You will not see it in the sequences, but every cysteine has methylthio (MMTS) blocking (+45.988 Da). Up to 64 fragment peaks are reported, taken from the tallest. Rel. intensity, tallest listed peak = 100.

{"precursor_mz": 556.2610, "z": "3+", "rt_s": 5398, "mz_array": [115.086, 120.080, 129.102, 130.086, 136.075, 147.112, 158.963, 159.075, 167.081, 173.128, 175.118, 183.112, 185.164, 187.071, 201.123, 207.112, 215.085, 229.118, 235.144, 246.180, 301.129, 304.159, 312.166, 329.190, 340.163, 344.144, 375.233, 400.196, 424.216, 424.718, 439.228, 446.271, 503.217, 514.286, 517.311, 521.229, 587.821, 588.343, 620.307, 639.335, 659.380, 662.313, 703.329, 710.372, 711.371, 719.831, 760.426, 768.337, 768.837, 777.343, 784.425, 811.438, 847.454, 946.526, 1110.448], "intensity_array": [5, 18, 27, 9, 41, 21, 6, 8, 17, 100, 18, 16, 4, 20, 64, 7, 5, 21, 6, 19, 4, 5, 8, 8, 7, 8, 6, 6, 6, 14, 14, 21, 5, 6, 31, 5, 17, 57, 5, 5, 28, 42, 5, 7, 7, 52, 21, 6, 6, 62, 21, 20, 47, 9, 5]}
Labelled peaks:
120.080	immonium F
175.118	y1
201.123	a2
229.118	b2
312.166	y3-NH3
329.190	y3
344.144	b3
514.286	y10^2+
587.821	y11^2+
662.313	y12^2+
719.831	y13^2+
768.337	y14-H2O^2+
768.837	y14-NH3^2+
777.343	y14^2+
784.425	y8
Possible peptides:
1) IDDCFSRPTTGVPGR 99%
Elemental formula: C69H111N21O23S2; Precursor mass error: +0.5 ppm; Share of listed intensity explained: 35%; Cleavages seen: 8 of 14; Source protein: Serine palmitoyltransferase 2 (LCB2, P40970); Location: 118-132; Species: Saccharomyces cerevisiae; Measured neutral mass: 1665.761 Da

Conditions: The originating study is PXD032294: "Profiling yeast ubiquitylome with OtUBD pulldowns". Sample from Saccharomyces cerevisiae. Sample conditions: material: whole cell lysate, affinity pulldown eluate; medium: YPD; time: mid-exponential phase. The protein sample was treated with trypsin for digestion. The mass spectrometer used for acquisition was Q Exactive.